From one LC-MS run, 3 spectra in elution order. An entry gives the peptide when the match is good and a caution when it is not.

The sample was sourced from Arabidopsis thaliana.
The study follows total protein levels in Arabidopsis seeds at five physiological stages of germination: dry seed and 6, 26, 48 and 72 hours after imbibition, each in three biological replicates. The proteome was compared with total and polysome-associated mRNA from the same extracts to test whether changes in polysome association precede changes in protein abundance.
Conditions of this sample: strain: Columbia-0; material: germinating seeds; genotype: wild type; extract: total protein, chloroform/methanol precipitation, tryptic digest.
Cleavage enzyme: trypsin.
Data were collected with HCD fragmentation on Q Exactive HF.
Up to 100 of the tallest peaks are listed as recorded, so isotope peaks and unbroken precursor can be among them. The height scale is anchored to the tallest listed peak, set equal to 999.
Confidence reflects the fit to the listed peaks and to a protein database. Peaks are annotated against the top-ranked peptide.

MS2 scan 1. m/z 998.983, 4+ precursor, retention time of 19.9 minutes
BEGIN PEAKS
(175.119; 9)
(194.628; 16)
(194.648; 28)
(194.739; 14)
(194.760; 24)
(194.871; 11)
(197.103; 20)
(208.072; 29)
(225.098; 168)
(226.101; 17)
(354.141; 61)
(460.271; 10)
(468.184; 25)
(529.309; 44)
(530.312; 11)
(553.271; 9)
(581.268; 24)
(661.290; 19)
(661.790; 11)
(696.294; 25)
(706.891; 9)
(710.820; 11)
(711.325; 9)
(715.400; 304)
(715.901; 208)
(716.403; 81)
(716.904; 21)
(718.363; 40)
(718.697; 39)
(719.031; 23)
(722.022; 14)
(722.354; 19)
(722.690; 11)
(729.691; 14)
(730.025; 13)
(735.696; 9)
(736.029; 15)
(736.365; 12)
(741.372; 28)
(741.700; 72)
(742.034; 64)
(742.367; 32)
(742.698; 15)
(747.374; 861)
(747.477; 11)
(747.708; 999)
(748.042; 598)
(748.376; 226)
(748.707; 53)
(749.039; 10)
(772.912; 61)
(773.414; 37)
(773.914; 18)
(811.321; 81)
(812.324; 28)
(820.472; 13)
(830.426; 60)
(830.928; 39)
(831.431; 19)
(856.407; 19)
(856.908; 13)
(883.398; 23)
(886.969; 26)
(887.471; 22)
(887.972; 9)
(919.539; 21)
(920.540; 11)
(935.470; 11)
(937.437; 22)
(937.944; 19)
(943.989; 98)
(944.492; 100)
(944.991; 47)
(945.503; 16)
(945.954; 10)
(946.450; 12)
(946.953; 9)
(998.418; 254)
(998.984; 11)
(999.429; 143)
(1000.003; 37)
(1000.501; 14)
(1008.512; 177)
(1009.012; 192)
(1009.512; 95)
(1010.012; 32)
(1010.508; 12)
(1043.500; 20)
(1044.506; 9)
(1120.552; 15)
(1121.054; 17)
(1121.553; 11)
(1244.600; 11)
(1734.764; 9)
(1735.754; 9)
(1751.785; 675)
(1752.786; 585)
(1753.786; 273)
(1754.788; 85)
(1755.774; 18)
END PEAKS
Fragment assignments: none made
Proposed peptide: no peptide assigned

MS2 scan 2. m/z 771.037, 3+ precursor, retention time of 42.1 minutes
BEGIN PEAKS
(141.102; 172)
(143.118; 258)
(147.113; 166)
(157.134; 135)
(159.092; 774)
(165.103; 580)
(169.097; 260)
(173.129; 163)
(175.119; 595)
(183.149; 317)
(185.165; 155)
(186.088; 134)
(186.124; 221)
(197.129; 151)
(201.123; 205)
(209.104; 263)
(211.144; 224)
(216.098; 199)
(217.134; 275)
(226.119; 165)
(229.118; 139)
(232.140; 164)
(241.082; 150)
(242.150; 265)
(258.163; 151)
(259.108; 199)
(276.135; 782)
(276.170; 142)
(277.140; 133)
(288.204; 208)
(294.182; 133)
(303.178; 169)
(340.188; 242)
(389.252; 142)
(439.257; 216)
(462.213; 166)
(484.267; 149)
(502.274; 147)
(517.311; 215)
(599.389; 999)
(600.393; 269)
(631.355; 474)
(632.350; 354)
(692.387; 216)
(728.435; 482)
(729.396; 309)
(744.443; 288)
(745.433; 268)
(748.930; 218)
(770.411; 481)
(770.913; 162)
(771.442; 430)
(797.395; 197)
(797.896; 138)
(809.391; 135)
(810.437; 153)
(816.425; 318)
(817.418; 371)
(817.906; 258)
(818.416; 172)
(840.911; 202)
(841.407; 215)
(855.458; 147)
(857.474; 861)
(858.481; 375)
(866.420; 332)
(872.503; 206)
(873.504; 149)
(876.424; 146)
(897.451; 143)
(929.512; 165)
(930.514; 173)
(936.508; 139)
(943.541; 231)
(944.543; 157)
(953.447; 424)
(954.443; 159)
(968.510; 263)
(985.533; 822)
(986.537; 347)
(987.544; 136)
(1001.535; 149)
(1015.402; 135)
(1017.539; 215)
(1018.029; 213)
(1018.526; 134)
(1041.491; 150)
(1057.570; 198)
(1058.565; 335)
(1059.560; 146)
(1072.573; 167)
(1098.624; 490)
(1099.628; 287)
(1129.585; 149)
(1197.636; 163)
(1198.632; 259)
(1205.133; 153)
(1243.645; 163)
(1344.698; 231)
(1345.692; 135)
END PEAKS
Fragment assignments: 175.119 y1, 502.274 y5, 809.391 y8, 866.420 y9, 953.447 y10, 216.098 b2, 159.092 W immonium, 954.443 y10 isotope
Proposed peptide: SQGATGWLVNTGWSGGSYGVGNR, likely, 75%

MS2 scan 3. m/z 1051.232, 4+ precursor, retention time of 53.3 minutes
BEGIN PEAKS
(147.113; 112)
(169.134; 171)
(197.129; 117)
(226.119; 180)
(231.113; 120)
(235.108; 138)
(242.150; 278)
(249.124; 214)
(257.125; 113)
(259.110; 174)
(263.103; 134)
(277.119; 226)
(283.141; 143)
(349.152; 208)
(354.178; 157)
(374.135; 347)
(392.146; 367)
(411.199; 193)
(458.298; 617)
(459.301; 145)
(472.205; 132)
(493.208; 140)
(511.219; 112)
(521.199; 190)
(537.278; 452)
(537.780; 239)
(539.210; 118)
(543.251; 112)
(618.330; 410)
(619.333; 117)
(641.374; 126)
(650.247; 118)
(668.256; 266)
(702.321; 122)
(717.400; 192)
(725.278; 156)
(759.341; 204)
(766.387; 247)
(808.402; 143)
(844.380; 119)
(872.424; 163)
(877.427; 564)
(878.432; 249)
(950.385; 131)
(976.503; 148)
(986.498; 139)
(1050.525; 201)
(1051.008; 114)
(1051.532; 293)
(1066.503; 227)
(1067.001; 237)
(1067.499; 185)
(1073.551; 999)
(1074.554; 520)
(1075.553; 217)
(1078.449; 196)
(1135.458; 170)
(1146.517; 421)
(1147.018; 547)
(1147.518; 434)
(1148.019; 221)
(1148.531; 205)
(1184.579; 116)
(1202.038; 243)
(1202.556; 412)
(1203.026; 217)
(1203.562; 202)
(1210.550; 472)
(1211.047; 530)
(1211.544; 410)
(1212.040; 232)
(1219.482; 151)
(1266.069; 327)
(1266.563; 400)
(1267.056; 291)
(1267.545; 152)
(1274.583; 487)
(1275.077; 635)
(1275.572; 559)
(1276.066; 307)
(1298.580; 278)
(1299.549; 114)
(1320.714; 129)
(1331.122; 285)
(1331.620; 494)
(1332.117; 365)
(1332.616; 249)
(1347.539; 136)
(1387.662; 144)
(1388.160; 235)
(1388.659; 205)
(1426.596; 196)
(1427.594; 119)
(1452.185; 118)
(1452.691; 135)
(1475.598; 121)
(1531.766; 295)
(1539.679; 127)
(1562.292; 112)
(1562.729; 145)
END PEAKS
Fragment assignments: none made
Proposed peptide: unassigned